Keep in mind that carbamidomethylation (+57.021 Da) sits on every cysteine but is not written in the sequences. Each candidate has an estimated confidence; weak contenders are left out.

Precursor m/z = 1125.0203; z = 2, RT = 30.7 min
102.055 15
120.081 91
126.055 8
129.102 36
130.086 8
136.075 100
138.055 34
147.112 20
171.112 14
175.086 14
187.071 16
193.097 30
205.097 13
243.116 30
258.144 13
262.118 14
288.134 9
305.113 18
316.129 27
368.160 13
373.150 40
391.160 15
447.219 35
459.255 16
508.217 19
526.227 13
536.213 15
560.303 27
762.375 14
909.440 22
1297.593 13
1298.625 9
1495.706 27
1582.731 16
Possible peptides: {"EGFGYLSPTGTTEFW[Oxidation]LGNEK": 0.90}
Modifications: oxidation on W15
Molecular formula: C103H145N23O34
Calculated monoisotopic mass: 2248.0324 Da
Share of listed intensity explained: 75%
Backbone bonds with an ion: 10 of 19
Order not shown by the fragments: E1-G2, F3-G4, Y5-L6, P8-T9, G10-E13, G17-E19
Fragment ions: a1 at 102.055, immonium F at 120.081, y1-H2O at 129.102, y1-NH3 at 130.086, immonium Y at 136.075, y1 at 147.112, int LG at 171.112, b2 at 187.071, int GF at 205.097, y2-H2O at 258.144, int GFG at 262.118, b3-H2O at 316.129, int FGY at 368.160, b4-H2O at 373.150, b4 at 391.160, y4 at 447.219, b5-H2O at 536.213, y5 at 560.303, y6 at 762.375, y7 at 909.440, y11 at 1297.593, y13 at 1495.706, y14 at 1582.731

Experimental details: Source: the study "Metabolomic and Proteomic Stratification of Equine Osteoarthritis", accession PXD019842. Species of origin: Equus caballus. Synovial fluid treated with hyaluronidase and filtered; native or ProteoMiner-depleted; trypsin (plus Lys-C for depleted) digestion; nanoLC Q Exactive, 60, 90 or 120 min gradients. Experimental condition: material: synovial fluid; extract: ProteoMiner depleted. Proteins were proteolysed with trypsin. Analysis was carried out on Q Exactive.